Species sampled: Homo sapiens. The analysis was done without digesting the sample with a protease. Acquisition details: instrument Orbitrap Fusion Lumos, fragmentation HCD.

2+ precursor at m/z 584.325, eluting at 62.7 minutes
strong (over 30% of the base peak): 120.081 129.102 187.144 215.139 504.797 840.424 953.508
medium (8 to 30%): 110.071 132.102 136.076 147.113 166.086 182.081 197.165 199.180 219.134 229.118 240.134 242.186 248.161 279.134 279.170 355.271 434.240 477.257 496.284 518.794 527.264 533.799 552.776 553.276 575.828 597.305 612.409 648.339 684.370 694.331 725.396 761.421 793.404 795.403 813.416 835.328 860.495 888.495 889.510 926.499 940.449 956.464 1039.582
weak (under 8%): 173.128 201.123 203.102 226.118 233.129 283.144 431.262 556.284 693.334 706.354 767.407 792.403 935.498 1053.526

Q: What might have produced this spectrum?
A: TLLDKYWTK (99%)

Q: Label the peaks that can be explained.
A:
ion	m/z
y1-H2O	129.102
Y immonium	136.076
y1	147.113
a2	187.144
b2	215.139
y2	248.161
y3	434.240
y7^2	477.257
y8^2	533.799
y4	597.305
y5	725.396
y6	840.424
y7-H2O	935.498
y7	953.508
Likely interfering peptide: KLIEKNYFL [z=2] - y1 132.102, b2 242.186, y2 279.170, b3 355.271, b5 612.409, y5 684.370, y6 813.416, b7 889.510, y7 926.499, y8 1039.582